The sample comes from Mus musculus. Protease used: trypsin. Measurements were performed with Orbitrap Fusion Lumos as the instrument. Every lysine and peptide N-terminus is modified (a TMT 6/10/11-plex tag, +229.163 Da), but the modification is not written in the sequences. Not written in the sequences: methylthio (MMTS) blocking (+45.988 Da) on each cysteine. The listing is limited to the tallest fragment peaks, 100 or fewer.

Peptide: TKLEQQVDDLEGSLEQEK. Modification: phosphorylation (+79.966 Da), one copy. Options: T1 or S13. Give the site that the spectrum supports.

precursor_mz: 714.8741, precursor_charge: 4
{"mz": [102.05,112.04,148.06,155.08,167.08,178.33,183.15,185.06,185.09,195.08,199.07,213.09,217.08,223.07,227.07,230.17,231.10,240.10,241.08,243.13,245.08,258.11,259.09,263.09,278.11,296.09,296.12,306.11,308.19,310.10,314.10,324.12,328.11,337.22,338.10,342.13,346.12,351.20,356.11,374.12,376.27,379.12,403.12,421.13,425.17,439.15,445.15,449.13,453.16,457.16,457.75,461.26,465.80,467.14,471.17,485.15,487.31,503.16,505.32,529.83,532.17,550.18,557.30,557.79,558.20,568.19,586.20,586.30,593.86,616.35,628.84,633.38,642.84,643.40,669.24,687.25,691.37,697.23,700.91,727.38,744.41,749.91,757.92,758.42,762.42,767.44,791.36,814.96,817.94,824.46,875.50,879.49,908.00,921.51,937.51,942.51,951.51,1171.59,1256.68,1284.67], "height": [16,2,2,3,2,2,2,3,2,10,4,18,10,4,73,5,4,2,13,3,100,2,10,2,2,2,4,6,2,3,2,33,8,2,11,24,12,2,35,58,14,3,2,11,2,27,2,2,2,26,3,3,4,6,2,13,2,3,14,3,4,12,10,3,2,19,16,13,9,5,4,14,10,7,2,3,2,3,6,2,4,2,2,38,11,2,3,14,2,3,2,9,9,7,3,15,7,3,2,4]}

The site is S13, that is, TKLEQQVDDLEGS[Phospho]LEQEK. A modification at S13 accounts for b9²⁺ at 758.42, b10²⁺ at 814.96 and b11²⁺ at 879.49, whereas one at T1 does not.

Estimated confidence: 99%
Labelled peaks: 758.42 is b9²⁺; 102.05 is E immonium; 942.51 is b13-H3PO4²⁺; 633.38 is y3; 814.96 is b10²⁺; 505.32 is y2; 376.27 is y1; 762.42 is y4; 879.49 is b11²⁺; 908.00 is b12²⁺; 593.86 is b6²⁺; 643.40 is b7²⁺; 700.91 is b8²⁺; 616.35 is y3-NH3; 230.17 is tag ion; 744.41 is y4-H2O; 465.80 is b4²⁺; 529.83 is b5²⁺; 308.19 is y3-H2O²⁺; 487.31 is y2-H2O; 749.91 is b9-NH3²⁺; 875.50 is y5